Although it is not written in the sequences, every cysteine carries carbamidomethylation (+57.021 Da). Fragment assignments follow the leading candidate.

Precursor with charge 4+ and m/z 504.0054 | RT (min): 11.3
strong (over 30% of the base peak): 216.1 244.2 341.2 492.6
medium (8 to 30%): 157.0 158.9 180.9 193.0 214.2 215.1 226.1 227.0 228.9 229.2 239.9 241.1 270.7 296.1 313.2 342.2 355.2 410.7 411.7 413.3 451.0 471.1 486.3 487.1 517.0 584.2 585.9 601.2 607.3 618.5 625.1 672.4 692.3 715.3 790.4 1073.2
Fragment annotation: 486.3 y4, 471.1 y8²⁺, 487.1 b4, 715.3 b6, 216.1 a2, 226.1 b2-H2O or y2-H2O, 244.2 y2 or b2, 355.2 y3-H2O or b3-H2O, 601.2 b5 or y5
Leading candidate: SRENNNNNEKVLDLEPK (confidence 0.90)
PTMs: none | Molecular formula: C82H137N27O32 | Calculated monoisotopic mass: 2011.9923 Da | Precursor mass error: +0.1 ppm | Cleavages seen: 4 of 16 | From protein: Coilin (COIL, P38432) | Position in protein: 135-151 | Residues whose order the peaks leave open: S1-N4, N7-E9, K10-D13, L14-K17

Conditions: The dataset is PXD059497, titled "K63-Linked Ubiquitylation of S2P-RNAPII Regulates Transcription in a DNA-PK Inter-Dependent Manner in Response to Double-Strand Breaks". The sample analysed here came from Homo sapiens. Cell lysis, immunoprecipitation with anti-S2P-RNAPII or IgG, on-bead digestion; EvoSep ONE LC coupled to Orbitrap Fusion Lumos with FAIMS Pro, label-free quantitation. Recorded for this sample: strain: U2OS; material: cell lysate immunoprecipitate; treatment: neocarzinostatin; time: 2 h; antibody: S2P-RNAPII; extract: immunoprecipitation, on-bead digestion. Proteins were digested with trypsin. The spectra come from Orbitrap Fusion Lumos, and fragmentation was by HCD. MS2 resolution: low (0.5 m/z tolerance).